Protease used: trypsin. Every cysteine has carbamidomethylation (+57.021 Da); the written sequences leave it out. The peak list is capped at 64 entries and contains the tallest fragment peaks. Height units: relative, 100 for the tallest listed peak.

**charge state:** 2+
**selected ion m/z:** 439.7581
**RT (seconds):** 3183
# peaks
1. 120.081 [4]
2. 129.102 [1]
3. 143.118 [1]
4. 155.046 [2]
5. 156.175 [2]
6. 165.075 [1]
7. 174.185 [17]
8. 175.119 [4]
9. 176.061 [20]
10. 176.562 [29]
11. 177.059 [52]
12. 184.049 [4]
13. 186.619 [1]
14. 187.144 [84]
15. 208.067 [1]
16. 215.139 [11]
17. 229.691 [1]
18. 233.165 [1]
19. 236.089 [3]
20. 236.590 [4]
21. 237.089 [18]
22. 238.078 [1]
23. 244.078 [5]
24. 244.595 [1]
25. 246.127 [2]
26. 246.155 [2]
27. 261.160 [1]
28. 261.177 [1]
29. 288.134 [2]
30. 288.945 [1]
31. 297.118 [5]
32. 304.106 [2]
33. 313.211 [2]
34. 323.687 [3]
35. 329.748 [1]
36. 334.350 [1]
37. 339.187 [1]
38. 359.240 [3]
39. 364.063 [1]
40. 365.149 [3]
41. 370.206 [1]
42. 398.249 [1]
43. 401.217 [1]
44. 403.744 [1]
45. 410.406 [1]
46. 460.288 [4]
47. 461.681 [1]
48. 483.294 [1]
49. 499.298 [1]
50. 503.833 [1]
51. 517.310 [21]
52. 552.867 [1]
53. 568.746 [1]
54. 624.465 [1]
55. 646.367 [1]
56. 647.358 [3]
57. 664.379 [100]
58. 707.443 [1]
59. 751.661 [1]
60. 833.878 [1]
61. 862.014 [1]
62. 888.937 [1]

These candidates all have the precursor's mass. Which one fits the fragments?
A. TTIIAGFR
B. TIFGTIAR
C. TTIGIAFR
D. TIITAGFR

B fits best. Count of matched b and y ions: 1 for A, 7 for B, 1 for C and 3 for D.

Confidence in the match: 99%
Peak assignments: {"175.119": "y1 +R", "246.155": "y2 +A", "359.240": "y3 +I", "460.288": "y4 +T", "517.310": "y5 +G", "664.379": "y6 +F", "215.139": "b2 +TI", "499.298": "y5-H2O", "646.367": "y6-H2O", "647.358": "y6-NH3", "323.687": "y6-H2O++", "401.217": "b4-H2O", "187.144": "a2", "233.165": "internal-IF-CO", "261.160": "internal-IF", "120.081": "imm F"}